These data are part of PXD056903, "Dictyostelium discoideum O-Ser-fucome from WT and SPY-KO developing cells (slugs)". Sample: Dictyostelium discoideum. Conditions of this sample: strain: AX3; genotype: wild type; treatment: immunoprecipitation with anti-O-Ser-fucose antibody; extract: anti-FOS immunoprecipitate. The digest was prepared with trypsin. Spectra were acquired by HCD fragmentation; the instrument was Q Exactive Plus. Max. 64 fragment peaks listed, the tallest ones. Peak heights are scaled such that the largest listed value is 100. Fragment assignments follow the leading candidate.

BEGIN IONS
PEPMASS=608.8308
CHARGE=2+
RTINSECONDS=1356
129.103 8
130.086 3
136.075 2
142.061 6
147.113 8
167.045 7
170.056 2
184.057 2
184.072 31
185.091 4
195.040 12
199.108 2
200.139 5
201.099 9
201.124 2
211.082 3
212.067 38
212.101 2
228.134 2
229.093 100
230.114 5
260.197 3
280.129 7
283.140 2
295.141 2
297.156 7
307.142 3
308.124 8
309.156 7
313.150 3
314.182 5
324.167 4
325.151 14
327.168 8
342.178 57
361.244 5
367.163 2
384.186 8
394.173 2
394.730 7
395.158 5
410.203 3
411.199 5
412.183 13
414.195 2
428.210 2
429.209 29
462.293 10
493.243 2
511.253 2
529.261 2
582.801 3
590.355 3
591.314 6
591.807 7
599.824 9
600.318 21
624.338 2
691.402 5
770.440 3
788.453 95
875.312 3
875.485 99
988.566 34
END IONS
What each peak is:
| m/z | ion |
|---|---|
| 147.113 | y1 +K |
| 260.197 | y2 +L |
| 361.244 | y3 +T |
| 462.293 | y4 +T |
| 590.355 | y5 +Q |
| 691.402 | y6 +T |
| 788.453 | y7 +P |
| 394.730 | y7++ |
| 875.485 | y8 +S |
| 988.566 | y9 +L |
| 229.093 | b2 +NN |
| 342.178 | b3 +L |
| 429.209 | b4 +S |
| 129.103 | y1-H2O |
| 130.086 | y1-NH3 |
| 770.440 | y7-H2O |
| 211.082 | b2-H2O |
| 212.067 | b2-NH3 |
| 324.167 | b3-H2O |
| 325.151 | b3-NH3 |
| 411.199 | b4-H2O |
| 412.183 | b4-NH3 |
| 201.099 | a2 |
| 314.182 | a3 |
| 599.824 | precursor-H2O++ |
| 600.318 | precursor-NH3++ |
| 185.091 | int(SP) |
| 199.108 | int(PT) |
| 200.139 | int(NL-CO) |
| 201.124 | int(LS) |
| 228.134 | int(NL) |
| 230.114 | int(TQ) |
| 309.156 | int(PTQ-H2O) |
| 327.168 | int(PTQ) |
| 529.261 | int(PTQTT) |
Candidate: NNLSPTQTTLK, high, 99%
Modifications: none
Mass error: +0.9 ppm
Matched intensity: 81%
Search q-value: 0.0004
Observed mass: 1215.647 Da